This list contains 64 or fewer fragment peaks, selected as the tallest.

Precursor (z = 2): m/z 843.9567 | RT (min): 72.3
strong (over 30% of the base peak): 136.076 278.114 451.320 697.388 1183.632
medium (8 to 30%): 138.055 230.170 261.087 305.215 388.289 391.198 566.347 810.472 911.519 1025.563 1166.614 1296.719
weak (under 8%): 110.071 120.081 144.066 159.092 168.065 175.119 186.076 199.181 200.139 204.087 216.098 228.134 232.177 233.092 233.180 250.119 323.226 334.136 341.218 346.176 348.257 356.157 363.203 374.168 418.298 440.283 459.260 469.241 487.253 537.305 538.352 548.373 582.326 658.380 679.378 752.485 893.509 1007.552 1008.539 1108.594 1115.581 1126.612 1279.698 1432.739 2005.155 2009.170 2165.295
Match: YNILGTNTIMDK[+304.2071] - 99%
Formula: C68[13C]7H124N16[15N]2O23S
Mass error: +0.3 ppm
Intensity explained: 76%
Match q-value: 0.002
Observed mass: 1685.899 Da
Annotated peaks: 451.320: y1 | 566.347: y2 | 697.388: y3 | 810.472: y4 | 911.519: y5 | 1025.563: y6 | 1126.612: y7 | 1183.632: y8 | 1296.719: y9 | 278.114: b2 | 391.198: b3 | 679.378: y3-H2O | 893.509: y5-H2O | 1007.552: y6-H2O | 1008.539: y6-NH3 | 1108.594: y7-H2O | 1166.614: y8-NH3 | 1279.698: y9-NH3 | 261.087: b2-NH3 | 374.168: b3-NH3 | 487.253: b4-NH3 | 250.119: a2 | 363.203: a3 | 200.139: internal NI-CO | 216.098: internal TN | 228.134: internal NI | 341.218: internal NIL | 136.076: Imm-Y | 305.215: whole tag

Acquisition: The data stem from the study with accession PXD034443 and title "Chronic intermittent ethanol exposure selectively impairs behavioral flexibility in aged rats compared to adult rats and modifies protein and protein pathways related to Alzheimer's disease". Sampled organism(s): Rattus norvegicus. Proteins were cut into peptides with trypsin. Run on Q Exactive HF.